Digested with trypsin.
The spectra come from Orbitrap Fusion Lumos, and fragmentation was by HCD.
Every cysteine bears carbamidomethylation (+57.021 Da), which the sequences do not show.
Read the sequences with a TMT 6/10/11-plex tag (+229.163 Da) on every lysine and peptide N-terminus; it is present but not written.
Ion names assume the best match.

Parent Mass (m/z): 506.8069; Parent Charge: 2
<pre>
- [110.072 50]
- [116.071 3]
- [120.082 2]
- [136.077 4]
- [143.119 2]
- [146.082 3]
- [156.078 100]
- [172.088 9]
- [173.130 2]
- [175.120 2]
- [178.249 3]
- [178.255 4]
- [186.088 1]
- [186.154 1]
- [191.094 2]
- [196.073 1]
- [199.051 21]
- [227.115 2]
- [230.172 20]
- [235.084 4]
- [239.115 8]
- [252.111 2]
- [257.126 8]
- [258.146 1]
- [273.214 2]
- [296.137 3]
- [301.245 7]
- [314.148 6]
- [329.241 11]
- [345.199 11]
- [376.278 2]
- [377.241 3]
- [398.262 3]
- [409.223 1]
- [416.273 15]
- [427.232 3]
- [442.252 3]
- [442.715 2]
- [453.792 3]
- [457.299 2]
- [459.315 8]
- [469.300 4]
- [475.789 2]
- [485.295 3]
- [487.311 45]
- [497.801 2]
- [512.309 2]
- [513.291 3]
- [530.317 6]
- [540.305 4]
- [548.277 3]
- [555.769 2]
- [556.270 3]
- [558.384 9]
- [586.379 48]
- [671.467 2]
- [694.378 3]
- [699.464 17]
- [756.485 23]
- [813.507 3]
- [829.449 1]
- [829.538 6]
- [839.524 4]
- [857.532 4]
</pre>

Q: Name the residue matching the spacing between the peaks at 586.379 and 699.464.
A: The difference is 113.085, which corresponds to leucine or isoleucine (L/I), residue mass 113.084.

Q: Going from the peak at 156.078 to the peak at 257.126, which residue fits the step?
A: The gap comes to 101.048. The residue that fits is threonine (T), residue mass 101.048.

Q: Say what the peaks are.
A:
110.072,Imm-H
156.078,y1
230.172,tag ion
239.115,y2-H2O
257.126,y2
258.146,internal SAV
296.137,y3-H2O
301.245,a1
314.148,y3
329.241,b1
398.262,b2-H2O
409.223,y4-H2O
416.273,b2
427.232,y4
459.315,a3
469.300,b3-H2O
487.311,b3
497.801,prec-H2O++
558.384,a4
586.379,b4
671.467,a5
699.464,b5
756.485,b6
829.538,a7
839.524,b7-H2O
857.532,b7

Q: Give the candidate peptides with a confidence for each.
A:
- VSAVLGTH (prob. 99%)